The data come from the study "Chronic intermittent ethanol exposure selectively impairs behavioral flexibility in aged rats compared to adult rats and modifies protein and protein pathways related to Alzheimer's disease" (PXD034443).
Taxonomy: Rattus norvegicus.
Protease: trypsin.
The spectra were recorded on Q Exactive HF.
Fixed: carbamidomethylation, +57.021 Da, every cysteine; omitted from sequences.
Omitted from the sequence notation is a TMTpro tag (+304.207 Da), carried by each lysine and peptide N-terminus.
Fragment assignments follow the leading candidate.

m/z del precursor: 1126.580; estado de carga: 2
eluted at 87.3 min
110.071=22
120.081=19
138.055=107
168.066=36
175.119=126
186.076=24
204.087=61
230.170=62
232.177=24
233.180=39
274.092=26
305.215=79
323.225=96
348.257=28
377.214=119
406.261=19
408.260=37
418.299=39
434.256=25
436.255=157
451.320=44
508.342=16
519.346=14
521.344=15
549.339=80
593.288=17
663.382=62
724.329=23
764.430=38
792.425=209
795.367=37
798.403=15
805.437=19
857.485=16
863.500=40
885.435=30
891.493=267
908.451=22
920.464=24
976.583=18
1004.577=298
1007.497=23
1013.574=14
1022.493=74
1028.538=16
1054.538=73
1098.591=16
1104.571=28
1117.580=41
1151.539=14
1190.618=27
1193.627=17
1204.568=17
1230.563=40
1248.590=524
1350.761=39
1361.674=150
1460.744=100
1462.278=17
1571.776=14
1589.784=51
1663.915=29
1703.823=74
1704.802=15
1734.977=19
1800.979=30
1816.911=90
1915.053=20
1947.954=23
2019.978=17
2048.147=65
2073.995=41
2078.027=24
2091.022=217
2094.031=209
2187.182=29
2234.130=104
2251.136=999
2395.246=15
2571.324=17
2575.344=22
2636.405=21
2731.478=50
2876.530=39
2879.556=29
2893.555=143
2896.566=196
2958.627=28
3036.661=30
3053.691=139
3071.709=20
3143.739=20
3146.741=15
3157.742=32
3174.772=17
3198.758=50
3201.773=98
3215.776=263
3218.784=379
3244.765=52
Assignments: 175.119: y1 +R, 377.214: y3 +TT, 593.288: y5 +TD, 724.329: y6 +M, 795.367: y7 +A, 908.451: y8 +L, 1022.493: y9 +N, 1151.539: y10 +E, 1248.590: y11 +P, 1361.674: y12 +I, 1460.744: y13 +V, 1589.784: y14 +E, 1703.823: y15 +N, 1816.911: y16 +L, 436.255: b1 +M, 549.339: b2 +L, 663.382: b3 +N, 792.425: b4 +E, 891.493: b5 +V, 1004.577: b6 +I, 1571.776: y14-H2O, 408.260: a1, 521.344: a2, 764.430: a4, 863.500: a5, 976.583: a6, 1117.580: precursor-H2O 2+, 305.215: whole tag
Proposed peptide: MLNEVIPENLAMTDTTR, 99%
Molecular formula: C89[13C]7H163N23[15N]2O32S2
Theoretical neutral mass: 2251.1513 Da
Explained intensity: 37%
Bond coverage: 14 of 16
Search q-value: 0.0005
Source protein: Reticulon-3 (Rtn3, Q6RJR6)
Protein positions: 520-536
Precursor neutral mass: 2251.145 Da
Residues the ladder does not order: T13-D14